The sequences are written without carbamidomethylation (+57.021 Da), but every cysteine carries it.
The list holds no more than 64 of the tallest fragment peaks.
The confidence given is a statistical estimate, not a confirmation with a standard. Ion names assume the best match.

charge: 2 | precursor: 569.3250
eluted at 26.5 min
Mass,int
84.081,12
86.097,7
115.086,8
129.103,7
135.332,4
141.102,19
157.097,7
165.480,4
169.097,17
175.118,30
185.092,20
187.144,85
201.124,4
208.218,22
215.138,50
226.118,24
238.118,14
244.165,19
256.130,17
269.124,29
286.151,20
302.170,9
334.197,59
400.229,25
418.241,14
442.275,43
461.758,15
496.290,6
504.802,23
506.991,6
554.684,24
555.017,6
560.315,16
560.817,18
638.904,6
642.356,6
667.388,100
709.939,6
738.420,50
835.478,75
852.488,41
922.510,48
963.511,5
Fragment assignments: 86.097 imm. L/I; 175.118 y1; 256.130 y4-H2O++; 269.124 b2-NH3; 286.151 b2; 400.229 y3; 418.241 b7++; 496.290 b4; 504.802 y8++; 560.315 parent-H2O++; 560.817 parent-NH3++; 642.356 y5; 738.420 b6; 835.478 b7; 852.488 y7; 963.511 b8
Plausible peptides: {"ERPILEPQR": "99%"}
Modifications: none | Calculated monoisotopic mass: 1136.6302 Da | Error: +4.6 ppm | Explained intensity: 37% | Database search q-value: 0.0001 | Neutral mass: 1136.635 Da

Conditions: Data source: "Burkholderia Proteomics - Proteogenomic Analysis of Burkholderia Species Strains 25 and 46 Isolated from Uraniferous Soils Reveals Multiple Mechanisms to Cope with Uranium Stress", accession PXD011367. The material is from Burkholderia sp. H5.7(2011). Conditions of this sample: strain: SRS-46; genome: SAMN08567954; material: cells; treatment: untreated (no uranium); dose: 0 µM uranium; time: 1 day; medium: 4 M medium with 0.04% yeast extract. Protein digestion was performed with trypsin. Tandem mass spectra were obtained on Q Exactive.